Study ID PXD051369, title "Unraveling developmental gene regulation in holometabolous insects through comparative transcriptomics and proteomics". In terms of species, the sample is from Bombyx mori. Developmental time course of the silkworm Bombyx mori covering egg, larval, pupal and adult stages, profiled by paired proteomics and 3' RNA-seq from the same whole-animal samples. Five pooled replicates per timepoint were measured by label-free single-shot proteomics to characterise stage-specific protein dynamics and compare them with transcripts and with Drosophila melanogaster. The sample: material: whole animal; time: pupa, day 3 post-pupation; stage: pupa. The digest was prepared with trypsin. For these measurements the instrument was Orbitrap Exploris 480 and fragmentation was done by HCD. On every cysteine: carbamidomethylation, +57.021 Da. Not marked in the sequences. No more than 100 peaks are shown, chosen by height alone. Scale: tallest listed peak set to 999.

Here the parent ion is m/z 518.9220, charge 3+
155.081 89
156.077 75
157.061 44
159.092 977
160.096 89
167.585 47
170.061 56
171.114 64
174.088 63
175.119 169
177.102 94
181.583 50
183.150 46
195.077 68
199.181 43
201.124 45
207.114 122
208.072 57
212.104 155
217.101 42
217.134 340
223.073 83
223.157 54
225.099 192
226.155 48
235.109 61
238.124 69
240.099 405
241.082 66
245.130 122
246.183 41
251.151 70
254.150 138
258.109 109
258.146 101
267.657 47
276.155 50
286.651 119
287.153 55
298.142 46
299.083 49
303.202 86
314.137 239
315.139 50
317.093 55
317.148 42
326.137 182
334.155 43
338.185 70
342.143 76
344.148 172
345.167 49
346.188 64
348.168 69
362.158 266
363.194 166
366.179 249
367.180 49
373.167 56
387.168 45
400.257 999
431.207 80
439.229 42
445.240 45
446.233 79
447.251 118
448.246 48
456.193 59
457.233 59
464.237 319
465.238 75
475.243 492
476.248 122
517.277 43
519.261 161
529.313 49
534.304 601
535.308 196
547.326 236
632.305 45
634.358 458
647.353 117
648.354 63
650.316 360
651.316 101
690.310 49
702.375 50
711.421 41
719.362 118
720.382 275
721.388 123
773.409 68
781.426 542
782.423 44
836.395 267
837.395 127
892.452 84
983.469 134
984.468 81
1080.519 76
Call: HSHLPFWWTSEK, very strong, 99%
Molecular formula: C75H99N19O18; Theoretical neutral mass: 1553.7415 Da; Precursor error: +1.7 ppm; Bonds covered: 9 of 11; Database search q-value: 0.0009; Measured neutral mass: 1553.744 Da; Residues the ladder does not order: H1-S2, E11-K12
Fragment annotation: 276.16 is y2, 363.19 is y3, 464.24 is y4, 650.32 is y5, 836.40 is y6, 983.47 is y7, 1080.52 is y8, 225.10 is b2, 362.16 is b3, 181.58 is b3^2+, 475.24 is b4, 238.12 is b4^2+, 286.65 is b5^2+, 719.36 is b6, 258.15 is y2-H2O, 632.31 is y5-H2O, 317.15 is y5-NH3^2+, 344.15 is b3-H2O, 457.23 is b4-H2O, 447.25 is a4, 338.19 is internal-SHL, 431.21 is internal-PFW, 159.09 is immonium W, 160.10 is immonium W isotope, 287.15 is b5^2+ isotope, 465.24 is y4 isotope, 476.25 is b4 isotope, 651.32 is y5 isotope, 837.40 is y6 isotope, 984.47 is y7 isotope